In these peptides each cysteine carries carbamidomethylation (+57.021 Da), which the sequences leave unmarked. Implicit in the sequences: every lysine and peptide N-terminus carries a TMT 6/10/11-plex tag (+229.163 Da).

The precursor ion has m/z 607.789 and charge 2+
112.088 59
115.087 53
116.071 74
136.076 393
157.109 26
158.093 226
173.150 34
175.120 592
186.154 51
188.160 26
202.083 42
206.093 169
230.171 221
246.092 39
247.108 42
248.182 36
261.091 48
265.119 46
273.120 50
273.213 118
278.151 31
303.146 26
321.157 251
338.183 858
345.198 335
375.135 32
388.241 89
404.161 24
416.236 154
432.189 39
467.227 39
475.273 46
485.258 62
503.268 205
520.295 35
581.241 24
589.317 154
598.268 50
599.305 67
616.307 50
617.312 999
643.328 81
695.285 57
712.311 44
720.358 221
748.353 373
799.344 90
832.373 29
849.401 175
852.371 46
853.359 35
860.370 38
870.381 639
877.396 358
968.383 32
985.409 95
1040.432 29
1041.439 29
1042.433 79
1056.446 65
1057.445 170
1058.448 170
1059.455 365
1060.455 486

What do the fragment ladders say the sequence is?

A neutral mass of 1213.563 Da follows from the precursor at m/z 607.789 with charge 2+.

y ladder as read from the C-terminus, with water plus a proton (19.018) as the base:
y1 175.120: +156.102 = R
y2 338.183: +163.063 = Y
y3 467.227: +129.044 = E
y4 598.268: +131.041 = M
y5 712.311: +114.043 = N
y6 799.344: +87.033 = S
y7 870.381: +71.037 = A
From the last y ion up to MH+: 344.19 = a mass that would fit D, after taking off the terminal +229.16

b-ion ladder, read starting at the N-terminus, from a single proton (1.007):
b1 345.198: +344.191 = a mass that would fit D, after taking off the terminal +229.16
b2 416.236: +71.038 = A
b3 503.268: +87.032 = S
b4 617.312: +114.044 = N
b5 748.353: +131.041 = M
b6 877.396: +129.043 = E
Mass difference, last b ion to MH+ minus H2O: 319.16 = a gap that could be R + Y

So far the sequence reads [gap 344.191]ASNMEYR, with masses in place of the unread parts.

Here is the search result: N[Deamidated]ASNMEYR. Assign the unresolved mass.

The gap of 344.191 is [TMT6plex]-N[Deamidated], calculated 344.190.
Total: 1213.560 Da calculated, 1213.563 Da from the precursor.

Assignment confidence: 99%
Labelled peaks: imm. R-NH3 (112.09); imm. Y (136.08); y1-H2O (157.11); y1-NH3 (158.09); y1 (175.12); SN internal (202.08); whole tag (230.17); NM internal (246.09); ME internal (261.09); ASN internal (273.12); y2-NH3 (321.16); y2 (338.18); b1 (345.20); NME internal (375.14); a2 (388.24); ASNM internal (404.16); b2 (416.24); y3 (467.23); a3 (475.27); b3-H2O (485.26); b3 (503.27); y4-NH3 (581.24); a4 (589.32); y4 (598.27); b4-H2O (599.31); b4 (617.31); y5-NH3 (695.29); y5 (712.31); a5 (720.36); b5 (748.35); y6 (799.34); a6 (849.40); y7-H2O (852.37); y7-NH3 (853.36); b6-NH3 (860.37); y7 (870.38); b6 (877.40)